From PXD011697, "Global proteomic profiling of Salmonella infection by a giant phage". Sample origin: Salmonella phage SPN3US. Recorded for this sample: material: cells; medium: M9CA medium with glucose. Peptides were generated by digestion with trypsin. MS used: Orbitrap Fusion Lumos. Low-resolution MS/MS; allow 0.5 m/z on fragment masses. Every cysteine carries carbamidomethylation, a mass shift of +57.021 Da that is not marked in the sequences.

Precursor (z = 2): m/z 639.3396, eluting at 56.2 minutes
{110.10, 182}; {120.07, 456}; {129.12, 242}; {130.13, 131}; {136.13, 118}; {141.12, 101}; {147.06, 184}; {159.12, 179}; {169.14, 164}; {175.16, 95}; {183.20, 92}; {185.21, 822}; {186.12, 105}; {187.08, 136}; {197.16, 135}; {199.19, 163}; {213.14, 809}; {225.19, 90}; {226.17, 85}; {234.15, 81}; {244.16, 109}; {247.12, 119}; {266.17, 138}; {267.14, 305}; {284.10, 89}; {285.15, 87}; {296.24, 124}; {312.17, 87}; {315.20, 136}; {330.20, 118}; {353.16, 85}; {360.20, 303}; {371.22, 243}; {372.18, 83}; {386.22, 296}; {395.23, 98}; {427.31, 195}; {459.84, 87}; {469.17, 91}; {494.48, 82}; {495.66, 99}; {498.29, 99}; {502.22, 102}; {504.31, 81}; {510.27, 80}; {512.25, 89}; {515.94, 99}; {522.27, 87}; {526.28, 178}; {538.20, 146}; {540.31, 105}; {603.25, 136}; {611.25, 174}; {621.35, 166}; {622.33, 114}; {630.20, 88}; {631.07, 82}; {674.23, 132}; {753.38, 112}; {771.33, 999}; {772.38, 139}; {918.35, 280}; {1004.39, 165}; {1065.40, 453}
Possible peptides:
- IVFFPATMHSK (confident, 99%)
Molecular formula: C61H92N14O14S
Theoretical neutral mass: 1276.6638 Da
Share of listed intensity explained: 54%
Bond coverage: 9 of 10
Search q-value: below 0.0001
Taxon: Salmonella phage
Precursor neutral mass: 1276.665 Da
Marked peaks:
147.06  y1
234.15  y2
371.22  y3
502.22  y4
603.25  y5
674.23  y6
771.33  y7
386.22  y7++
918.35  y8
459.84  y8++
1065.40  y9
213.14  b2
360.20  b3
129.12  y1-H2O
353.16  y3-H2O
185.21  a2
630.20  precursor-H2O++
110.10  immonium H
120.07  immonium F
372.18  y3 isotope
772.38  y7 isotope